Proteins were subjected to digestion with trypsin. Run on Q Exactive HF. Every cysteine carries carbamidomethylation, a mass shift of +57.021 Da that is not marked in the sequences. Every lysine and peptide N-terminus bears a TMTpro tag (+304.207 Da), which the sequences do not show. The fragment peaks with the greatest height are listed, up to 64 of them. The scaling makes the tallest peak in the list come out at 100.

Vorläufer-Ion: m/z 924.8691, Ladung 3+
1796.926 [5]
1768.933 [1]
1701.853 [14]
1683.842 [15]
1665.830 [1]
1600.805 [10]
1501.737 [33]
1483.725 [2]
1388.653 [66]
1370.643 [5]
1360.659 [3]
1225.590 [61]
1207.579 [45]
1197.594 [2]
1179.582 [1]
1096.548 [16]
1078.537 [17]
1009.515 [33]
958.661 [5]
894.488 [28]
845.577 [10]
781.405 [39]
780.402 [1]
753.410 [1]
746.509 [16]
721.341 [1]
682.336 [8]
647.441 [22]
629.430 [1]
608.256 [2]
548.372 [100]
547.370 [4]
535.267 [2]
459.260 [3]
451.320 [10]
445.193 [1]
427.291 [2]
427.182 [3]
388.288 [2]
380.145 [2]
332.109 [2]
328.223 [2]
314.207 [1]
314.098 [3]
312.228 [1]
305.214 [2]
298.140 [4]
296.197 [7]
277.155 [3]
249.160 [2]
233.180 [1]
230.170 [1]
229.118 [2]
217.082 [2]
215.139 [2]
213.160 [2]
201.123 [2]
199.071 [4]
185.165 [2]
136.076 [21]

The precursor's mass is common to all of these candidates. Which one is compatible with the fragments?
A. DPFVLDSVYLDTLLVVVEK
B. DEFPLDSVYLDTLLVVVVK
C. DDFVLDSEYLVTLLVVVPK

Candidate C, DDFVLDSEYLVTLLVVVPK. Matched ions (b and y): 1 for A, 1 for B and 17 for C.

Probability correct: 0.99
Interpreted peaks: imm. Y = 136.076, internal VL-CO = 185.165, internal SE-H2O = 199.071, internal VT = 201.123, internal VL = 213.160, internal TL = 215.139, internal SE = 217.082, internal LD = 229.118, internal YL-CO = 249.160, internal YL = 277.155, internal VVP = 296.197, cleaved tag = 305.214, internal LVV = 312.228, internal DSE-H2O = 314.098, internal LVT = 314.207, internal TLL = 328.223, internal DSE = 332.109, internal SEY = 380.145, internal LVTL = 427.291, internal LDSE = 445.193, y1 = 451.320, b2 = 535.267, y2 = 548.372, y3-H2O = 629.430, y3 = 647.441, b3 = 682.336, y4 = 746.509, a4 = 753.410, b4 = 781.405, y5 = 845.577, b5 = 894.488, y6 = 958.661, b6 = 1009.515, b7-H2O = 1078.537, b7 = 1096.548, a8 = 1197.594, b8-H2O = 1207.579, b8 = 1225.590, a9 = 1360.659, b9-H2O = 1370.643, b9 = 1388.653, b10-H2O = 1483.725, b10 = 1501.737, b11 = 1600.805, b12-H2O = 1683.842, b12 = 1701.853, b13-H2O = 1796.926